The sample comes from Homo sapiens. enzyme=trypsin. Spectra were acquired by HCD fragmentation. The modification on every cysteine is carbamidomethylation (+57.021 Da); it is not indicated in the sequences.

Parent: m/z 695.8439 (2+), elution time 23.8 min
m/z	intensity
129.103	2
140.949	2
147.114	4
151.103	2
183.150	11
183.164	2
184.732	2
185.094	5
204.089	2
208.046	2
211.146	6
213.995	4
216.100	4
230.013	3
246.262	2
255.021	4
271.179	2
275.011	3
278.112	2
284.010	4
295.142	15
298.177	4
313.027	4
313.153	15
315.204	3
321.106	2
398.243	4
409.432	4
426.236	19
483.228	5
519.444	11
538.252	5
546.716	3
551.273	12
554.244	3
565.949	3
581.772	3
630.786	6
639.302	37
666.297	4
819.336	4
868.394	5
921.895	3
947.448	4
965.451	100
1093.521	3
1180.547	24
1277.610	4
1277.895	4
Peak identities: 965.451 y9, 639.302 y12^2+, 1180.547 y11, 426.236 b4, 313.153 internal PSQ, 295.142 internal PSQ-H2O, 551.273 y5, 183.150 a2, 211.146 b2, 630.786 y12-NH3^2+, 868.394 y8, 483.228 y9^2+, 185.094 internal PS, 538.252 y10-H2O^2+, 147.114 y1, 947.448 y9-H2O, 398.243 a4, 216.100 internal SQ, 666.297 y6, 1277.610 y12, 298.177 b3, 1093.521 y10, 581.772 y11-H2O^2+, 129.103 y1-H2O
Proposed peptides:
#1 LPSQPTTDTSTDK - 99%
Calculated mass: 1389.6624 Da
Precursor error: +7.8 ppm
Protein: Biorientation of chromosomes in cell division protein 1-like 1 (BOD1L1, Q8NFC6)
Protein positions: 237-249
Organism: Homo sapiens
Measured neutral mass: 1389.673 Da